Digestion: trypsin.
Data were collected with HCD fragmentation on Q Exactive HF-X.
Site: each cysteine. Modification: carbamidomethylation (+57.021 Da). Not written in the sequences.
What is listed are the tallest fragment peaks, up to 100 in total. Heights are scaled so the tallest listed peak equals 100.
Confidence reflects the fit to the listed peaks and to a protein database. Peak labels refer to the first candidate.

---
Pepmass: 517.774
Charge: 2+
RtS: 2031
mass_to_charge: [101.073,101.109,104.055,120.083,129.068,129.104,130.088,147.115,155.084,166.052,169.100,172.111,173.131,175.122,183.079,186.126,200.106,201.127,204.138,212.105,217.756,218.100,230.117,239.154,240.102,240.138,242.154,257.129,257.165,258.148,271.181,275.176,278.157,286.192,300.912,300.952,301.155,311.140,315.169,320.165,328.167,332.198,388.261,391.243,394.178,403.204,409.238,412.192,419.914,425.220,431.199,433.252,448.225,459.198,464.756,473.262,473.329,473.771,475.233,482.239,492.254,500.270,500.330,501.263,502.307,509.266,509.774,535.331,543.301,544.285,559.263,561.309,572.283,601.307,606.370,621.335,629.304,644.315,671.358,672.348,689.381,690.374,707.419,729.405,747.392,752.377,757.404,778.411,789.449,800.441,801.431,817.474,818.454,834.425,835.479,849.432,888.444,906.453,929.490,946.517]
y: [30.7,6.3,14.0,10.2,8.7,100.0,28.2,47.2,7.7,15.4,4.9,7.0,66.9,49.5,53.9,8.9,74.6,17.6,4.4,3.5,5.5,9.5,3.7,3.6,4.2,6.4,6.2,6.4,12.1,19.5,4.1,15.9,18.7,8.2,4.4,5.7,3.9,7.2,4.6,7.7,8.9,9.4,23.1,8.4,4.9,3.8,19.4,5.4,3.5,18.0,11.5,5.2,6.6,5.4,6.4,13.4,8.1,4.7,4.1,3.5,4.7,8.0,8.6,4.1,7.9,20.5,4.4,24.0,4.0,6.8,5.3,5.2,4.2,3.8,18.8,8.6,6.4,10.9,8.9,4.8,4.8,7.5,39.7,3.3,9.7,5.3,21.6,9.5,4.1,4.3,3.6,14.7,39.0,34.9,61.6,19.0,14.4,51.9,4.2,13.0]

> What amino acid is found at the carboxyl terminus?
Lysine, written K.

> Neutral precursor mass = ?
1033.533 Da, found by subtracting 1.00728 from the m/z and multiplying the difference by 2.

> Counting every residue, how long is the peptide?
The peptide is 11 residues long.

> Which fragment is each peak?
{"101.073": "imm(Q)", "101.109": "imm(K)", "104.055": "imm(M)", "129.104": "y1-H2O", "130.088": "y1-NH3", "147.115": "y1", "173.131": "a2", "201.127": "b2", "204.138": "y2", "315.169": "y3-NH3", "332.198": "y3", "502.307": "y5", "509.266": "p-NH3²⁺", "690.374": "y7", "747.392": "y8", "834.425": "y9", "888.444": "b10"}

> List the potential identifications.
* SLSGGMGIQGK - 0.99
Further peaks fit a co-eluting peptide: KGPMTEIMK (2+), giving b2 186.126, y2 278.157, y3 391.243, y5 621.335, b6 644.315, y6 752.377, b7 757.404, y7 849.432, y8 906.453